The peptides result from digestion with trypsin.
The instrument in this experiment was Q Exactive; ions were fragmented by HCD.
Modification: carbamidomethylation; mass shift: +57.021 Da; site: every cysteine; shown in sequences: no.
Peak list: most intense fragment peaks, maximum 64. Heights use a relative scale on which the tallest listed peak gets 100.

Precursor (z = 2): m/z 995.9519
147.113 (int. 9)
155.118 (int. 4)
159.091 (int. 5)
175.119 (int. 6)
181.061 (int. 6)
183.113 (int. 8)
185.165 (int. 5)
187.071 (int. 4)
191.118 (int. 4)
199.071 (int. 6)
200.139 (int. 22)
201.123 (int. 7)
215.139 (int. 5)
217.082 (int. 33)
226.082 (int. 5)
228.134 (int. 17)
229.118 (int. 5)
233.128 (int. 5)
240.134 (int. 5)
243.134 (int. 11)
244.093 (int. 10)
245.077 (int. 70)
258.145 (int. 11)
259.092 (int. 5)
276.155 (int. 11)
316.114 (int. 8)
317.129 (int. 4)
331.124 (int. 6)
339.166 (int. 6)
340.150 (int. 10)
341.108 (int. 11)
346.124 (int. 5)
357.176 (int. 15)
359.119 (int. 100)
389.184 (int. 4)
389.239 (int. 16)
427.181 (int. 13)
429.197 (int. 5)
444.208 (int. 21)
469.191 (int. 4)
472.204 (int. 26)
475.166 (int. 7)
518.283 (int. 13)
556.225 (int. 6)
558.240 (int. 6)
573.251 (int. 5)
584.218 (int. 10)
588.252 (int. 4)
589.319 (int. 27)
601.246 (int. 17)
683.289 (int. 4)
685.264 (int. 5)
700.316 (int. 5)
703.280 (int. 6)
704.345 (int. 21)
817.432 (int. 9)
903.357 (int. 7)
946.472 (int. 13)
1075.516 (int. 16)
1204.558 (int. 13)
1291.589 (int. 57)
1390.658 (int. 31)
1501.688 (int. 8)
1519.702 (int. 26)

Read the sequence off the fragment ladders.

The precursor sits at m/z 995.9519 with charge 2+, so the neutral mass is 1989.889 Da.

From a start of water plus a proton (19.018), the y ions read from the C-terminal end:
y1 147.113: +128.095 = K
y2 276.155: +129.042 = E
y3 389.239: +113.084 = L/I
y4 518.283: +129.044 = E
y5 589.319: +71.036 = A
y6 704.345: +115.026 = D
y7 817.432: +113.087 = L/I
y8 946.472: +129.040 = E
y9 1075.516: +129.044 = E
y10 1204.558: +129.042 = E
y11 1291.589: +87.031 = S
y12 1390.658: +99.069 = V
y13 1519.702: +129.044 = E
Last y ion to whole peptide (MH+): 471.19 = a gap, not read here

b ladder, read from the N-terminal end, beginning with a proton (1.007):
b2 245.077: +244.070 = a gap that could be D + E, or M(+15.99) + P
b3 359.119: +114.042 = N
b4 472.204: +113.085 = L/I
b5 601.246: +129.042 = E
b6 700.316: +99.070 = V

From these steps alone: <gap 244.070>NLEVSEEELDAELEK. Leu and Ile weigh the same, so both are written L.

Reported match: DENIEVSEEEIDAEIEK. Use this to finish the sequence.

DE accounts for the 244.070 gap (calc. 244.070).
The whole peptide comes to 1989.890 Da, against 1989.889 measured.

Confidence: confident
Explained peaks: y1 147.113 | internal-DA 187.071 | internal-NI-CO 200.139 | internal-EV-CO 201.123 | internal-IE-CO 215.139 | a2 217.082 | internal-EN-H2O 226.082 | internal-NI 228.134 | internal-EV 229.118 | internal-IE 243.134 | internal-EN 244.093 | b2 245.077 | y2-H2O 258.145 | internal-EE 259.092 | y2 276.155 | internal-DAE 316.114 | a3 331.124 | internal-ENI-H2O 339.166 | b3-H2O 341.108 | internal-SEE 346.124 | internal-ENI 357.176 | b3 359.119 | y3 389.239 | internal-EIDA 429.197 | a4 444.208 | b4 472.204 | internal-SEEE 475.166 | y4 518.283 | a5 573.251 | b5-NH3 584.218 | y5 589.319 | b5 601.246 | b6-NH3 683.289 | b6 700.316 | y6 704.345 | y7 817.432 | y8 946.472 | y9 1075.516 | y10 1204.558 | y11 1291.589 | y12 1390.658 | y13-H2O 1501.688 | y13 1519.702